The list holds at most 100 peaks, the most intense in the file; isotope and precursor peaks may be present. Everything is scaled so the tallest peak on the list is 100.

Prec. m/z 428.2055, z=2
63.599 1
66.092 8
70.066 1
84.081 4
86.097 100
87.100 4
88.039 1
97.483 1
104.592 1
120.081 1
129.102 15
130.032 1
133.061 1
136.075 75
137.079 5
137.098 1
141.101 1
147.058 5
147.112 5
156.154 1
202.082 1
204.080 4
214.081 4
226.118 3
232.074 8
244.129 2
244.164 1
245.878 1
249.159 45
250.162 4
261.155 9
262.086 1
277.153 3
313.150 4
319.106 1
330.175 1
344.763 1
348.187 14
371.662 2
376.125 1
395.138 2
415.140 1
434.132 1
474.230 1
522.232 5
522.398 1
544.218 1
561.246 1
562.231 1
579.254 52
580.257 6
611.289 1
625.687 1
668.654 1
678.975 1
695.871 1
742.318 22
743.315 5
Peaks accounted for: 147.11 is y1 | 261.16 is y2 | 348.19 is y3 | 522.23 is y4 | 579.25 is y5 | 742.32 is y6 | 371.66 is y6++ | 277.15 is b2 | 129.10 is y1-H2O | 244.13 is y2-NH3 | 330.18 is y3-H2O | 561.25 is y5-H2O | 562.23 is y5-NH3 | 249.16 is a2 | 202.08 is int. SN | 204.08 is int. GC(pam)-CO | 232.07 is int. GC(pam) | 262.09 is int. C(pam)S | 319.11 is int. GC(pam)S | 376.13 is int. C(pam)SN | 395.14 is int. YGC(pam) | 84.08 is Imm-K-NH3 | 86.10 is Imm-L/I | 136.08 is Imm-Y | 87.10 is Imm-L/I M+1 | 137.08 is Imm-Y M+1 | 250.16 is a2 M+1 | 580.26 is y5 M+1 | 743.32 is y6 M+1
Putative IDs:
1. LYGC(pam)SNK - fairly high
Modifications: propionamide on C4
Elemental formula: C36H58N10O12S
Calculated monoisotopic mass: 854.3956 Da
Intensity explained: 90%
Bond coverage: 6 of 6
Species: Mus musculus
Precursor neutral mass: 854.396 Da

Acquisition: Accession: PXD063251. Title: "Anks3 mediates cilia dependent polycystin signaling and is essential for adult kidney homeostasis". Derived from Mus musculus. Conditions of this sample: strain: Pkd1 flox/flox; Pax8rtTA; TetOCre; material: primary kidney cell culture; extract: anti-Anks3 immunoprecipitate, 75 kDa gel band. Enzymatic digestion was performed using trypsin. Run on Q Exactive Plus.